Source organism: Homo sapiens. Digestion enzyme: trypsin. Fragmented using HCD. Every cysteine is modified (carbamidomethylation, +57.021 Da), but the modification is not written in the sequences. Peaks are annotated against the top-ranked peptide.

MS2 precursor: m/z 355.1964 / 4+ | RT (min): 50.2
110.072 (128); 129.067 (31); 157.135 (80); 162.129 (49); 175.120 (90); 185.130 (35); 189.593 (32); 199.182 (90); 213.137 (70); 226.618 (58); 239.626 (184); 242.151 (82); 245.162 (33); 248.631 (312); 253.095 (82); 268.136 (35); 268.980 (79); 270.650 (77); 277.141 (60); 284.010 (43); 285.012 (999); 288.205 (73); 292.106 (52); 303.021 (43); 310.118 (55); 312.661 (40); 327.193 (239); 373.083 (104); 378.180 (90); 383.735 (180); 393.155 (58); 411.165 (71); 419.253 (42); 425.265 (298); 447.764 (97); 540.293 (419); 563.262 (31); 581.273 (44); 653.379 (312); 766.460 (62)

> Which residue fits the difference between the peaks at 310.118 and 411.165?
The gap comes to 101.047. The residue that fits is threonine (T), residue mass 101.048.

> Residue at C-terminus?
Arginine, written R.

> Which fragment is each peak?
- 175.12: y(1)
- 288.21: y(2)
- 425.27: y(3)
- 213.14: y(3)++
- 540.29: y(4)
- 270.65: y(4)++
- 653.38: y(5)
- 327.19: y(5)++
- 766.46: y(6)
- 383.74: y(6)++
- 419.25: y(7)++
- 447.76: y(8)++
- 310.12: b(3)
- 411.17: b(4)
- 581.27: b(6)
- 292.11: b(3)-H2O
- 393.16: b(4)-H2O
- 563.26: b(6)-H2O
- 129.07: GA internal
- 157.14: AL-CO internal
- 185.13: AL internal
- 242.15: LGA internal
- 253.10: DH internal
- 110.07: imm(H)

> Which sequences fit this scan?
GDHTLGALLDHLR (confidence 99%)

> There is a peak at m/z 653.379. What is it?
m/z 653.379 is due to y(5), that is, the last 5 residues (LDHLR), charge 1+.